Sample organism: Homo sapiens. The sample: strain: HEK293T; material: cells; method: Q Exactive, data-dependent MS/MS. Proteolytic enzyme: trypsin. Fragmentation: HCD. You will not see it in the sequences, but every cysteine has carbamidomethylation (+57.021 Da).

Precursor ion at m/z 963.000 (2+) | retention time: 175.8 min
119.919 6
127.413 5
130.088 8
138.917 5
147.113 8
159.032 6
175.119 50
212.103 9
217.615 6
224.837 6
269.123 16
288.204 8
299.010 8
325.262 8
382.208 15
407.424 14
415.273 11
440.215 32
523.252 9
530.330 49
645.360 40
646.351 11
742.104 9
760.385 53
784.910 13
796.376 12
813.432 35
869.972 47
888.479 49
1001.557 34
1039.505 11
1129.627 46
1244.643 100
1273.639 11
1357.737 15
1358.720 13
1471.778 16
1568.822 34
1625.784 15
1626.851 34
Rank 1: ADIGPNLDQLKDDEILR (confidence 99%)
Mods: none
Source protein: DNA excision repair protein ERCC-6-like (ERCC6L, Q2NKX8)
Organism: Homo sapiens
Neutral mass: 1923.985 Da
Residues whose order the peaks leave open: A1-D2, E14-I15
Peak labels:
175.119,y1
288.204,y2
530.330,y4
645.360,y5
760.385,y6
888.479,y7
1001.557,y8
1129.627,y9
1244.643,y10
1357.737,y11
1471.778,y12
1568.822,y13
784.910,y13(2+)
813.432,y14(2+)
869.972,y15(2+)
796.376,b8
212.103,int. PN
269.123,int. GPN
382.208,int. IGPN
440.215,int. PNLD